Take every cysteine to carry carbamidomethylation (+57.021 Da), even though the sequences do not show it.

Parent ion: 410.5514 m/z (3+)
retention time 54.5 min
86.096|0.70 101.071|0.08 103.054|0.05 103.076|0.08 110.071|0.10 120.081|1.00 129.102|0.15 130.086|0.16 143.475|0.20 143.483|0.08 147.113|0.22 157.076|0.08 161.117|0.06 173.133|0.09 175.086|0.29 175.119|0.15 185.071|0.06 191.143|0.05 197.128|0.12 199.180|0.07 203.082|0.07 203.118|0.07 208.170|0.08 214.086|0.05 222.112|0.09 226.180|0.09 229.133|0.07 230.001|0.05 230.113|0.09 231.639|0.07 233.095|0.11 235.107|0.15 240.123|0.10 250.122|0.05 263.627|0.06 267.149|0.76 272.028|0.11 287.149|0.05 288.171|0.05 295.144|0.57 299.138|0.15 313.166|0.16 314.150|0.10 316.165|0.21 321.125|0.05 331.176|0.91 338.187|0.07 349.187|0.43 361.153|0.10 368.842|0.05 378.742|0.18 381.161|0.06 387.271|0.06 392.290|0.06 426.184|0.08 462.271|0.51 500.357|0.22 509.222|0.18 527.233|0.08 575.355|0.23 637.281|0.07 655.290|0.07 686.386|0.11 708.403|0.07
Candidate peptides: {"FFMTQIIW(ox)K": "90%"}
PTMs: oxidation on W8
Backbone bonds with an ion: 7 of 8
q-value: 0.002
Source protein: Zinc finger protein sdc-3 (sdc-3, P34706)
Residues: 1813-1821
Order not fixed by the main ion series: none
Explained peaks:
- 120.081: imm F
- 331.176: y2-H2O
- 267.149: a2
- 86.096: imm L/I
- 295.144: b2
- 462.271: y3
- 349.187: y2
- 575.355: y4
- 147.113: y1
- 316.165: int. IW(ox)
- 509.222: b4-H2O
- 130.086: y1-NH3
- 129.102: y1-H2O
- 233.095: int. MT
- 686.386: y5-NH3
- 361.153: int. MTQ
- 230.113: int. TQ
- 426.184: b3
- 101.071: imm Q
- 527.233: b4
- 231.639: y3++
- 655.290: b5
- 637.281: b5-H2O
- 288.171: int. IW(ox)-CO

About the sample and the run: The biological material was derived from Caenorhabditis elegans. Sample details: treatment: BS3 cross-linking; dose: 0.5 mM BS3; extract: in-gel trypsin digest of cross-linked bands. Digest: trypsin. For these measurements the instrument was Orbitrap Ascend.